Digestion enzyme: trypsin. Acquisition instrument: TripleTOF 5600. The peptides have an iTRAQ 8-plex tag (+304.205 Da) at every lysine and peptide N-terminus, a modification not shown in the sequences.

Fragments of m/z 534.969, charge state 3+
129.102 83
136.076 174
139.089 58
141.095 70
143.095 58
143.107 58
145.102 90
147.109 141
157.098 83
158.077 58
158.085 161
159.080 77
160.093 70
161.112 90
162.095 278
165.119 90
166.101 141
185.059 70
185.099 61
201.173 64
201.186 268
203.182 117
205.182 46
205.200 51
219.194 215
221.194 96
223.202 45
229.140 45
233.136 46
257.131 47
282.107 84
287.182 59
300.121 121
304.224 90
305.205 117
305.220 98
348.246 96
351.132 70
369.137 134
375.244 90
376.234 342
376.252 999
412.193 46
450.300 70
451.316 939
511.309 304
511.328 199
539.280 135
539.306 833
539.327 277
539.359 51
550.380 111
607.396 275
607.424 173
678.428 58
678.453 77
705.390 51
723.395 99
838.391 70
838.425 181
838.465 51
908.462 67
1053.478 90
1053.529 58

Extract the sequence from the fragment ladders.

Charge 3+ and m/z 534.969 put the neutral mass of the precursor at 1601.885 Da.

Beginning at water plus a proton (19.018), read the y ions from the C-terminus:
y1 451.316: +432.298 = K(+304.21)
y2 550.380: +99.064 = V
y3 607.396: +57.016 = G
y4 678.453: +71.057 = A
Subtracting the last y ion from MH+: 924.44 = an unread stretch

b ladder, starting at 1.007 for a proton, read from the N-terminus:
b1 376.252: +375.245 = A with the terminal +304.21
b2 539.306: +163.054 = Y
b4 723.395: +184.089 = a gap, perhaps P + S
b5 838.425: +115.030 = D
b? 1053.529: +215.104 = a gap, perhaps N + T, or Q + S
Gap between the last b ion and the whole peptide (MH+, less water): 531.35 = a gap, perhaps K(+304.21) + V

The complement of y 678.453 lies 87.02 from b 838.425: S

Result: AY<gap 184.089>DSAGVK, incomplete where a mass is shown.

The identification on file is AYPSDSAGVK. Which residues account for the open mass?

184.089: PS, 184.085 by calculation
Peptide mass: 1601.887 Da (calculated).

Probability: 99%
Peak identities: 451.316: y1+; 550.380: y2+; 607.396: y3+; 678.453: y4+; 376.252: b1+; 539.306: b2+; 723.395: b4+; 838.425: b5+; 1053.529: b8+; 705.390: b4-H2O+; 348.246: a1+; 511.309: a2+; 129.102: GV-CO internal; 157.098: GV internal; 282.107: PSD-H2O internal; 300.121: PSD internal; 136.076: imm. Y